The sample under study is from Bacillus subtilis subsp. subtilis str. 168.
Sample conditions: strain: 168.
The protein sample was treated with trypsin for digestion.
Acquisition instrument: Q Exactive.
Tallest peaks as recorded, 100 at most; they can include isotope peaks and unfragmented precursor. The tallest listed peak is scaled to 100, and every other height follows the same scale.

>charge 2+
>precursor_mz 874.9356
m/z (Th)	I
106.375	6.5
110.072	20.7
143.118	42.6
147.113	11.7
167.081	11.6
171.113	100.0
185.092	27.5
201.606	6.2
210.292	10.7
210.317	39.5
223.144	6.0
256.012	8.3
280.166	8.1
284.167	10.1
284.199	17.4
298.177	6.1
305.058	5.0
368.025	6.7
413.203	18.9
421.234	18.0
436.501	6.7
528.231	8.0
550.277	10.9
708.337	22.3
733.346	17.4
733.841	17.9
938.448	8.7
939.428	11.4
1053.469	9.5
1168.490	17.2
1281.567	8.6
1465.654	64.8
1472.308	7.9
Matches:
#1 AVLPSLDDMVSAEHHK - almost certain, 99%
PTMs: none; Monoisotopic mass: 1747.8563 Da; Precursor error: +0.2 ppm; Share of listed intensity explained: 77%; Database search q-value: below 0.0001; Taxon: Bacillus subtilis; Neutral mass: 1747.857 Da; Order not fixed by the main ion series: A1-V2, P4-S5, M9-V10, S11-A12
Peaks accounted for:
- Imm-H, 110.072
- a(2), 143.118
- y(1), 147.113
- int PS-H2O, 167.081
- b(2), 171.113
- int PS, 185.092
- y(2), 284.167
- b(3), 284.199
- int PSLD, 413.203
- y(3), 421.234
- y(4), 550.277
- y(6), 708.337
- b(14)++, 733.346
- b(14)++ isotope, 733.841
- y(8), 938.448
- y(9), 1053.469
- y(10), 1168.490
- y(11), 1281.567
- y(13), 1465.654